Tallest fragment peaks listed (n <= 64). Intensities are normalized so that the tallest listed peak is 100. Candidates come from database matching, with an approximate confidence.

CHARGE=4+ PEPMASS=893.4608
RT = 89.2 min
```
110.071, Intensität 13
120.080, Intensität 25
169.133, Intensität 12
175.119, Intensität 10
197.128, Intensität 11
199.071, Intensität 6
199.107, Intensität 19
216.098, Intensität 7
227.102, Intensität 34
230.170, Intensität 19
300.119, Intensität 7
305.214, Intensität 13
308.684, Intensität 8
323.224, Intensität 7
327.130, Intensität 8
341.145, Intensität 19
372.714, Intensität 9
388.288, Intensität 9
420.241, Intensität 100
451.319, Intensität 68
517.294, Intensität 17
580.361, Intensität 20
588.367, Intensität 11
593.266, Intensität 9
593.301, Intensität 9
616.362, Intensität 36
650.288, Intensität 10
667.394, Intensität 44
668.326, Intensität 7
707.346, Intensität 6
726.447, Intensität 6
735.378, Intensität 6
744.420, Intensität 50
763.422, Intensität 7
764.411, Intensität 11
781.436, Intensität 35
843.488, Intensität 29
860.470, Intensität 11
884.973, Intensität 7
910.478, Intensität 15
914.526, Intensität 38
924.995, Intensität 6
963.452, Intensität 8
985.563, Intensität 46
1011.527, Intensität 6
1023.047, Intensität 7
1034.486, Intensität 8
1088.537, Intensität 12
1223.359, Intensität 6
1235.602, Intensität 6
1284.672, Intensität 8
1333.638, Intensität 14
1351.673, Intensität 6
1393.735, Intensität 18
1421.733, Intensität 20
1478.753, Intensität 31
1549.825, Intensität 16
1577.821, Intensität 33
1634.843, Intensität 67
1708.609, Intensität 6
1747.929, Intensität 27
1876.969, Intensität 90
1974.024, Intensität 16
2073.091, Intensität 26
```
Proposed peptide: [TMTpro]-DPVQVAAPSDHGVGIEPVFPENTENSEK[TMTpro]
Confidence: almost certain, 99%
Modifications: a TMTpro tag on the N-terminus and a TMTpro tag on K28 | Chemical formula: C144[13C]14H246N36[15N]4O53 | Theoretical neutral mass: 3569.8135 Da | Explained intensity: 83% | Backbone bonds with an ion: 23 of 27 | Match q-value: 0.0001 | Taxon: Mus musculus | Observed mass: 3569.814 Da
Fragment assignments: imm(H) (110.071) | imm(F) (120.080) | int(PV-CO) (169.133) | int(PV) (197.128) | int(EP-CO) (199.107) | int(NT) (216.098) | int(EP) (227.102) | int(PSD) (300.119) | intact tag (305.214) | int(PEN) (341.145) | b1 (420.241) | y1 (451.319) | b2 (517.294) | y2 (580.361) | a3 (588.367) | int(PSDHGV) (593.266) | b3 (616.362) | y3 (667.394) | b4 (744.420) | y4-H2O (763.422) | y4-NH3 (764.411) | y4 (781.436) | b5 (843.488) | y5 (910.478) | b6 (914.526) | b7 (985.563) | y6 (1011.527) | b10 (1284.672) | y9 (1351.673) | a11 (1393.735) | b11 (1421.733) | b12 (1478.753) | a13 (1549.825) | b13 (1577.821) | b14 (1634.843) | b15 (1747.929) | b16 (1876.969) | b17 (1974.024) | b18 (2073.091)

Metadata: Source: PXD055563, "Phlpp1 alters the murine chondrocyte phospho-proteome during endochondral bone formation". Species sampled: Mus musculus. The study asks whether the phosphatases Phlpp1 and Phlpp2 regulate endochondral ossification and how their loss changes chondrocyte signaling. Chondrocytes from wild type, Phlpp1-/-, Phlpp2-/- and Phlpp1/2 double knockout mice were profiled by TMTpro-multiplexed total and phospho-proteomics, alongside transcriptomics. Recorded for this sample: material: chondrocytes; extract: total protein (unenriched); fraction: 04. The digesting enzyme was trypsin. Acquisition was done on Orbitrap Fusion Lumos.